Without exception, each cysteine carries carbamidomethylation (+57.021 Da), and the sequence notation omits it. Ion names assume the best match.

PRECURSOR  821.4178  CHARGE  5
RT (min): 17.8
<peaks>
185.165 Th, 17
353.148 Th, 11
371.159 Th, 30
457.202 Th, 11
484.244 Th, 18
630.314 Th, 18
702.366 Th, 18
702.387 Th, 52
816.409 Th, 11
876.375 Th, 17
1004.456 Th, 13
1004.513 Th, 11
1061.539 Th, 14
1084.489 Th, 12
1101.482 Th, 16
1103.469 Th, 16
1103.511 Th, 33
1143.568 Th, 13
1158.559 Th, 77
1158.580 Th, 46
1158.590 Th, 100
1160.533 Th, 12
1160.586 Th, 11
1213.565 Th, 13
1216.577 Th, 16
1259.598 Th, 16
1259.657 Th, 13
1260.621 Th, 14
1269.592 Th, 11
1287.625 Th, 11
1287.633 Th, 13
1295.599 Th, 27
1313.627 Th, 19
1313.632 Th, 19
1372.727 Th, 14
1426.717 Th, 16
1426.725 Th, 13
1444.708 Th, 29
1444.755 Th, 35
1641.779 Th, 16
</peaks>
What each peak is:
y6+ 702.387
y7+ 816.409
y9+ 1004.513
y10+ 1061.539
y11+ 1158.580
y12+ 1259.598
y12++ 630.314
y13+ 1372.727
b11+ 1143.568
b14+ 1444.708
b22++ 1160.533
b13-H2O+ 1313.632
b14-H2O+ 1426.717
a2+ 185.165
PASD internal 371.159
PASDI internal 484.244
Peptide candidates:
1. VIGVVGHFCSSSTIPASDIYNDAGVIAITPGSTNPTVTER | 0.90
PTMs: only the fixed ones; Calculated mass: 4102.0317 Da; Precursor error: +5.1 ppm; From protein: ABC transporter substrate-binding protein (YA0595_04815, A0AAW4DUJ3); Location: 97-136; Species: Pseudomonas syringae; Order not shown by the fragments: V1-S11, S12-I14, P15-D22, A23-A27, S32-T33, P35-R40

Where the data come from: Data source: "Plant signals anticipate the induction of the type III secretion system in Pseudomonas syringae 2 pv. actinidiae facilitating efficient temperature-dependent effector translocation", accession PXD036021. Taxon: Pseudomonas syringae. The sample: material: culture supernatant (secretome); medium: hrp-inducing minimal medium (HIM). Peptides were generated by digestion with trypsin. The peptides were measured on TripleTOF 5600.